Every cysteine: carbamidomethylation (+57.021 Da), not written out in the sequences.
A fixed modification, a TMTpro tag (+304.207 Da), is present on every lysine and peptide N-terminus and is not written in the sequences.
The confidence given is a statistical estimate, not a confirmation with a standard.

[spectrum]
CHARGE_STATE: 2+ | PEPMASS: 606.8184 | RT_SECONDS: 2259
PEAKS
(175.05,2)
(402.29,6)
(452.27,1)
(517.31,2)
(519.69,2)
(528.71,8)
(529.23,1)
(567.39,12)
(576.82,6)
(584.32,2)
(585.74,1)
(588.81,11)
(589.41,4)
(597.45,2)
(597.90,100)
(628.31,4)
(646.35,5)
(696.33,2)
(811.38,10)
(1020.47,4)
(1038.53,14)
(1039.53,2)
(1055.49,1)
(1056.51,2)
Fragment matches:
y1 +R 175.05
y3 +AR 402.29
y4 +D 517.31
y5 +E 646.35
b1 +F 452.27
b2 +D 567.39
b3 +E 696.33
b4 +D 811.38
b6 +AR 1038.53
b6++ 519.69
y5-H2O 628.31
b6-H2O 1020.47
precursor-H2O++ 597.90
b6 iso1 1039.53
Candidates, best first: {"FDEDARR": 0.99}
Calculated monoisotopic mass: 1211.6219 Da
Backbone bonds with an ion: 5 of 6
Precursor neutral mass: 1211.622 Da
Order not fixed by the main ion series: A5-R6

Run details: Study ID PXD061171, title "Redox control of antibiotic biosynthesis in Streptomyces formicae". Sample origin: Streptomyces formicae. Experimental condition: material: whole-cell biomass; medium: SFM agar; time: 5 days growth. Digestion protease: trypsin. Precursors were fragmented using CID; instrument: Orbitrap Eclipse. The fragment scans are low resolution (about ±0.5 m/z).